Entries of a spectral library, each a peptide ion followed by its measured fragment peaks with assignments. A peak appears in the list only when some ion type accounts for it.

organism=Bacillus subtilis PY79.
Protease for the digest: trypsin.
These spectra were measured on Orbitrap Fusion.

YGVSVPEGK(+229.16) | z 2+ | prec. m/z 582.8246
136.076 229 immonium Y
159.113 60 internal VS-CO
169.097 24 internal VS-H2O
187.108 49 internal VS
193.097 24 a2
199.108 24 internal PE-CO
221.092 158 b2
226.119 56 internal GVS-H2O
227.103 18 internal PE
230.170 319 tag ion
244.129 38 internal GVS
320.161 35 b3
330.200 70 y4++
376.276 171 y1
379.197 25 a4
389.183 182 b4-H2O
407.193 42 b4
433.298 264 y2
562.341 143 y3
641.384 37 y4-H2O
659.394 999 y4
758.463 33 y5
845.495 52 y6
Confidence: 0.99